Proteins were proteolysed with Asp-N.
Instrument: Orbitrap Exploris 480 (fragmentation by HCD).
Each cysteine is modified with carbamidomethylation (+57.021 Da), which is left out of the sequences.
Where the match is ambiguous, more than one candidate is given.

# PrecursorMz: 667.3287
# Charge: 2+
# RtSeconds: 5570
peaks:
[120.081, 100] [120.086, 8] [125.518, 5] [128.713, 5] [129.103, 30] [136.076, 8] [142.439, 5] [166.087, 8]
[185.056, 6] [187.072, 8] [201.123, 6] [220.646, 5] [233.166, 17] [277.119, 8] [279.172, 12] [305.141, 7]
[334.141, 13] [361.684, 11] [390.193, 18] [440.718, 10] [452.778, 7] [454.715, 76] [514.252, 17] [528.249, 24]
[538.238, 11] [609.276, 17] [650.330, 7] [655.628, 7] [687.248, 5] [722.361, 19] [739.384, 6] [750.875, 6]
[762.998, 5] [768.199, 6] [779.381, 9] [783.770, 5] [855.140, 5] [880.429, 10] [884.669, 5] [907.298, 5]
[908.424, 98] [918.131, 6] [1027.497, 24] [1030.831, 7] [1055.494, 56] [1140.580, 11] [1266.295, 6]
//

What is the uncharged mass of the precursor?
Multiplying (m/z − 1.00728) by 2 gives a neutral mass of 1332.643 Da.

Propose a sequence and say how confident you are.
{"DRHEALGEFIF": "99%"}

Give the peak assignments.
120.081	imm. F
166.087	y(1)
187.072	int(GE)
277.119	int(EF)
279.172	y(2)
305.141	b(5)²⁺
334.141	int(GEF)
361.684	b(6)²⁺
390.193	b(7)²⁺
454.715	b(8)²⁺
528.249	b(9)²⁺
538.238	b(4)
609.276	b(5)
722.361	b(6)
779.381	b(7)
880.429	a(8)
908.424	b(8)
1027.497	a(9)
1055.494	b(9)

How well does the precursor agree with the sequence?
Since the calculated m/z is 667.3304, the error works out to -2.5 ppm.

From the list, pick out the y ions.
y1 and y2.

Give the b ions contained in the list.
b4, b5, b6, b7, b8 and b9.